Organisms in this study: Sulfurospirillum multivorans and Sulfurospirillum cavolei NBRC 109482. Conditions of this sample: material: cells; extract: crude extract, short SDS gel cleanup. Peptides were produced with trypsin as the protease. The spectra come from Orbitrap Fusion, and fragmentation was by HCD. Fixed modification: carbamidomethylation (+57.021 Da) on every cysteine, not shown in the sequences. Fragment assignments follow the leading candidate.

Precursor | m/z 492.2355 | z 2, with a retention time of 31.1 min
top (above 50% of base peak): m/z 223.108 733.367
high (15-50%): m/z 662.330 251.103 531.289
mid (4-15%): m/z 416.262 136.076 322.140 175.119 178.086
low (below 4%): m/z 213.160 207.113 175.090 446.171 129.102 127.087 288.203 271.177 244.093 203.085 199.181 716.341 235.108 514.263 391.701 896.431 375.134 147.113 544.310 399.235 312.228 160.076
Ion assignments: y1+ at 175.119, y2+ at 288.203, y3+ at 416.262, y4+ at 531.289, y5+ at 662.330, y6+ at 733.367, y7+ at 896.431, b2+ at 251.103, b3+ at 322.140, y2-NH3+ at 271.177, y3-NH3+ at 399.235, y4-NH3+ at 514.263, y6-NH3+ at 716.341, a2+ at 223.108, int AM-CO at 175.090, int AM at 203.085, int YA-CO at 207.113, int YA at 235.108, int DQ at 244.093, int MDQ at 375.134, int AMDQ at 446.171, Y immonium at 136.076
Best hit: SYAMDQIR
Certainty: 99%
Alternative assignments: none
Chemical formula: C41H66N12O14S; Monoisotopic mass: 982.4542 Da; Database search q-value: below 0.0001; Species: Sulfurospirillum multivorans; Residues the ladder does not order: none